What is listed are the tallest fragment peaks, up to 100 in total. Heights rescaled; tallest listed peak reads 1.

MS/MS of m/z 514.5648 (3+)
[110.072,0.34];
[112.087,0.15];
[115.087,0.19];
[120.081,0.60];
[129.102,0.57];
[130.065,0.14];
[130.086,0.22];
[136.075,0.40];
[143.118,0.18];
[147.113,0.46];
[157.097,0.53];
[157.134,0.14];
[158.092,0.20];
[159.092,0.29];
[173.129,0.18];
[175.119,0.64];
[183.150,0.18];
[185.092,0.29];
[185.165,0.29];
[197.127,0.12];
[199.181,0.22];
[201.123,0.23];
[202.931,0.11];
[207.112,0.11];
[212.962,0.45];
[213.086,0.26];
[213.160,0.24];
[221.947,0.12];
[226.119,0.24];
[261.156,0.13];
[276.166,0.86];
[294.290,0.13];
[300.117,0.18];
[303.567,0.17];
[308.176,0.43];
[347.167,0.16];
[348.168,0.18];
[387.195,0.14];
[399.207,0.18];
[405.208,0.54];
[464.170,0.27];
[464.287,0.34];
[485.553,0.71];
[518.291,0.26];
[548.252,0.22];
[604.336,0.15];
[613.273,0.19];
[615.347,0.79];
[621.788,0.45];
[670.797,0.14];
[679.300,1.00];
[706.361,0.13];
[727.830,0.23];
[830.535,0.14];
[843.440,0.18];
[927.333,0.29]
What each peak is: [(175.119, "y1+ +R"), (276.166, "y2+ +T"), (405.208, "y3+ +E"), (518.291, "y4+ +L"), (615.347, "y5+ +P"), (308.176, "y5++"), (548.252, "y9++"), (621.788, "y10++ +F"), (679.300, "y11++ +D"), (727.830, "y12++ +P"), (485.553, "y12+++"), (185.092, "b2+ +SP"), (300.117, "b3+ +D"), (927.333, "b8+"), (158.092, "y1-NH3+"), (387.195, "y3-H2O+"), (613.273, "y10-NH3++"), (670.797, "y11-NH3++"), (157.097, "a2+"), (213.086, "int(PD)"), (112.087, "immonium R-NH3"), (120.081, "immonium F")]
Putative peptide: SPDFTNENPLETR + a sodium ion in place of a proton (+21.982 Da) (site open), good
Precursor neutral mass: 1540.673 Da

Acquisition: Source organism: Bos taurus. Experimental condition: strain: German Holstein; material: kidney cortex and medulla; medium: total mixed ration, 15% crude protein. Proteins were cut into peptides with trypsin. These spectra were measured on Q Exactive HF.